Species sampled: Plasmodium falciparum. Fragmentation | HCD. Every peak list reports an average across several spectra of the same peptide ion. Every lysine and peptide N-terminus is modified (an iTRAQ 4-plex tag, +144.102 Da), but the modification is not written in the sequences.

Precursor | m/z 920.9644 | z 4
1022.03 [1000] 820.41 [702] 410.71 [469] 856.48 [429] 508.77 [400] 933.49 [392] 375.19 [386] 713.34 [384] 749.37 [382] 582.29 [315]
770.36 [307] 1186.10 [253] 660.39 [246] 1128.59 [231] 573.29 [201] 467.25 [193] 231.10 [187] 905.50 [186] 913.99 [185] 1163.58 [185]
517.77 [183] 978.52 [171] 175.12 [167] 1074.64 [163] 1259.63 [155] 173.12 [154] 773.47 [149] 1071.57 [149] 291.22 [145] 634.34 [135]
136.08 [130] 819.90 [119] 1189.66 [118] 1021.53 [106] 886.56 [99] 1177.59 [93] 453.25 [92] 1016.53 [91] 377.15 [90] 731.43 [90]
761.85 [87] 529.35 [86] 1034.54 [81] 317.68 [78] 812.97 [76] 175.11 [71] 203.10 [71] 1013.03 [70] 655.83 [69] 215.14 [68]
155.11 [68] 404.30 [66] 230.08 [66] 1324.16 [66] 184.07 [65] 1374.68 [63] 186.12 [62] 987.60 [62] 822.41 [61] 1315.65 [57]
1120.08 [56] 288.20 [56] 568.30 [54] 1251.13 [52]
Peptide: RAFDDAITEFDNVSEDSYKDSTLIMQLLR (confidence 99%)
Calculated mass: 3679.8283 Da | Explained intensity: 91% | Species: Plasmodium falciparum | Stretches of unproven order: R1-D4, Q26-L27
Peak identities:
136.08: Y immonium
175.12: y1
203.10: int(TE-CO)
215.14: int(IT)
230.08: int(DN)
231.10: int(TE)
288.20: y2
317.68: b4^2
375.19: b5^2
377.15: int(FDN)
410.71: b6^2
467.25: b7^2
508.77: b8-H2O^2
517.77: b8^2
529.35: y4
573.29: b9-H2O^2
582.29: b9^2
634.34: b4
655.83: b10^2
660.39: y5
713.34: b11^2
731.43: y11^2
749.37: b5
761.85: b12-NH3^2
770.36: b12^2
773.47: y6
812.97: y12^2
819.90: b13^2
820.41: b6
856.48: y13^2
886.56: y7
905.50: a7
913.99: y14^2
933.49: b7
978.52: y15^2
987.60: y8
1013.03: y16-H2O^2
1022.03: y16^2
1034.54: b8
1071.57: y17^2
1074.64: y9
1120.08: y18-NH3^2
1128.59: y18^2
1163.58: b9
1177.59: y19-NH3^2
1186.10: y19^2
1189.66: y10
1251.13: y20-NH3^2
1259.63: y20^2
1315.65: y21-NH3^2
1324.16: y21^2
1374.68: y22^2